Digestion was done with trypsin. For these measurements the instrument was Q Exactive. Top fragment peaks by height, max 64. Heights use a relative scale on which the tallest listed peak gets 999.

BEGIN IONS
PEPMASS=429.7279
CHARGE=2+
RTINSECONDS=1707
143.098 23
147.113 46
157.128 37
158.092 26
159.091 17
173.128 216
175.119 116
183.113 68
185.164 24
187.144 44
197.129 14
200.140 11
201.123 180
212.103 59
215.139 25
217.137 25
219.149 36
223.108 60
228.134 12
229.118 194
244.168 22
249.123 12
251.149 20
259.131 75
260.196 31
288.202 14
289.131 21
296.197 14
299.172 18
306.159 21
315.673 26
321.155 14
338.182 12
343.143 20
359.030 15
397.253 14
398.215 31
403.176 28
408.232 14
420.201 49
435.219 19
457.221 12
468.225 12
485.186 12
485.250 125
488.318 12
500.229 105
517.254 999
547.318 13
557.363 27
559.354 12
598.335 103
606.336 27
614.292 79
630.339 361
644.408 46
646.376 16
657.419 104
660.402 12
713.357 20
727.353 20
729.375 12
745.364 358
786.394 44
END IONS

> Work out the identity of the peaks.
- y1, 175.12
- y2, 306.16
- y3, 420.20
- y4, 517.25
- y4++, 259.13
- y5, 630.34
- y5++, 315.67
- y6, 745.36
- b2, 229.12
- y1-NH3, 158.09
- y2-NH3, 289.13
- y3-NH3, 403.18
- y4-NH3, 500.23
- y6-H2O, 727.35
- a2, 201.12
- internal PN, 212.10
- internal PNM, 343.14

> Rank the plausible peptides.
IDIPNMR 99%
Likely co-fragmented peptide: AGMIFYR (2+), giving y2 338.18, y3 485.25, y4 598.34, y5 729.38, y6 786.39